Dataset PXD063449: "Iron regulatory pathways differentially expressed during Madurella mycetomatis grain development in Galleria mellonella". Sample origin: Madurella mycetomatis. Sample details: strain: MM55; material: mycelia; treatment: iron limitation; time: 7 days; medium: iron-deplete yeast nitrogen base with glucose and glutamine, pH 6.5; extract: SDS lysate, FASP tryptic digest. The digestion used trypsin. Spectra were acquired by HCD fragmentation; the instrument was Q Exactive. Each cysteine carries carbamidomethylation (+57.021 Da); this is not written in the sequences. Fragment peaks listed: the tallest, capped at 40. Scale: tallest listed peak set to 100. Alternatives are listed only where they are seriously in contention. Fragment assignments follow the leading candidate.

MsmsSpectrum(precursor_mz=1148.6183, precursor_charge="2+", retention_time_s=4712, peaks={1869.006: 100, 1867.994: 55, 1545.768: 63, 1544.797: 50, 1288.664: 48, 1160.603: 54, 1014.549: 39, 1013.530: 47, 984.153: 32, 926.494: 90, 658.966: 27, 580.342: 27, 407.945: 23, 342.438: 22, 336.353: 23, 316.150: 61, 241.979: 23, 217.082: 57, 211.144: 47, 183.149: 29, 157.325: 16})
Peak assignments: y8 = 926.494, y9 +S = 1013.530, y10 +F = 1160.603, y11 +Q = 1288.664, y13 +QQ = 1544.797, y16 +PLL = 1867.994, b2 +TD = 217.082, b3 +V = 316.150, IP-CO internal = 183.149, IP internal = 211.144, PLLQQ internal = 580.342, y16 M+1 = 1869.006
Best hit: TDVIPLLQQQFSPEAQNVIR
Match probability: 90%
Chemical formula: C102H166N28O32
Calculated monoisotopic mass: 2295.2223 Da
Explained intensity: 71%
Bonds covered: 8 of 19
Source protein: Importin subunit beta-3 (MMYC01_207965, A0A175VUR9)
Organism: Madurella mycetomatis
Precursor neutral mass: 2295.222 Da